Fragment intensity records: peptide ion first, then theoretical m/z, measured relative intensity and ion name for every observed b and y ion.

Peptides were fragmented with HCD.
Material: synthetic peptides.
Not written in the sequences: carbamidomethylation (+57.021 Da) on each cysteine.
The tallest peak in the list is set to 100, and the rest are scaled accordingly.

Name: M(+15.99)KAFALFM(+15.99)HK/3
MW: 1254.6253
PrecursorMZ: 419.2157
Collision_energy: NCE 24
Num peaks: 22
147.113 10 y1
276.138 6 b2
283.144 5 b5++
284.172 18 y2
289.641 23 y4++
339.686 3 b6++
346.183 25 y5++
347.175 7 b3
381.702 10 y6++
431.207 28 y3
455.236 8 y7++
490.755 18 y8++
494.243 21 b4
554.802 7 y9++
555.267 2 b9++
565.280 83 b5
578.276 100 y4
678.364 20 b6
691.360 31 y5
762.397 9 y6
825.433 2 b7
909.465 2 y7

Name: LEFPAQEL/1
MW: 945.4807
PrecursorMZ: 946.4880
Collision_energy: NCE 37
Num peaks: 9
132.102 32 y1
243.134 100 b2
261.145 7 y2
389.203 8 y3
390.202 9 b3
460.240 3 y4
487.255 2 b4
557.293 20 y5
704.361 4 y6

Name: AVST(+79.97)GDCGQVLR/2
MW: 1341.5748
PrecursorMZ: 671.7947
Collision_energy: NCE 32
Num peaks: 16
171.113 73 b2
175.119 42 y1
258.145 18 b3
288.203 38 y2
366.695 8 y6++
387.271 30 y3
424.208 4 y7++
452.719 2 y8++
515.330 13 y4
572.352 69 y5
586.742 4 y10++
611.207 6 b6
732.382 100 y6
847.409 49 y7
904.431 98 y8
1172.477 17 y10

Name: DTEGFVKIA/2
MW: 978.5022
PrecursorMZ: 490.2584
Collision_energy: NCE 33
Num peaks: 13
203.139 44 y2
217.082 81 b2
289.189 5 y5++
331.234 100 y3
346.124 8 b3
403.146 20 b4
430.302 29 y4
550.214 27 b5
577.371 11 y5
634.392 53 y6
649.283 20 b6
763.435 36 y7
890.462 8 b8